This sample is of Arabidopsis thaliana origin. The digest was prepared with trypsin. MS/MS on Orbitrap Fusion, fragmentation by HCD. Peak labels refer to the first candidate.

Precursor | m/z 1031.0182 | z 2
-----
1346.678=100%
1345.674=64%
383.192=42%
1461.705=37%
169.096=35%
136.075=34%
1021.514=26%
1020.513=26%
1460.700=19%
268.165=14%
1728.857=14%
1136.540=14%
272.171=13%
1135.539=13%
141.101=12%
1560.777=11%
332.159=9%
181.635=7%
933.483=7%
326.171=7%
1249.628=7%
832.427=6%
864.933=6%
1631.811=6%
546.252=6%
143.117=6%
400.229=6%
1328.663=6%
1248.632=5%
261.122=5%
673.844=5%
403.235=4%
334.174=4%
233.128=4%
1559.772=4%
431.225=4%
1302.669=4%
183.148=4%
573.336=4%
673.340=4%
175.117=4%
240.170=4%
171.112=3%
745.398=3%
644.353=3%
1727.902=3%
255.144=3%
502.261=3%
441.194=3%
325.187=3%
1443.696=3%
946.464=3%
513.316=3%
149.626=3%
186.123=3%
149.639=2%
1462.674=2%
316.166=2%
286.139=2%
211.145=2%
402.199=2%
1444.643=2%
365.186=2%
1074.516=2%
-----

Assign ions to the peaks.
y1: 175.117
y2: 272.171
y3: 400.229
y4: 513.316
y5: 644.353
y6: 745.398
y7: 832.427
y8: 933.483
y9: 1020.513
y10: 1135.539
y11: 1248.632
y12: 1345.674
y12^2: 673.340
y13: 1460.700
y14: 1559.772
b2: 171.112
b3: 334.174
b4: 431.225
b5: 502.261
y2-NH3: 255.144
y12-NH3: 1328.663
y13-NH3: 1443.696
b3-H2O: 316.166
a2: 143.117
a4: 403.235
int(PAV): 268.165
int(AVD): 286.139
int(DPL): 326.171
int(YPA): 332.159
int(PAVD): 383.192
int(DPLD): 441.194
immonium Y: 136.075
y12^2 M+1: 673.844
y9 M+1: 1021.514
y10 M+1: 1136.540
y11 M+1: 1249.628
y12 M+1: 1346.678

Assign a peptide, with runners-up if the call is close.
GIYPAVDPLDSTSTMLQPR - 99%

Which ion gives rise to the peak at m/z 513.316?
The ion y4 accounts for m/z 513.316: the last 4 residues (LQPR), charge 1+.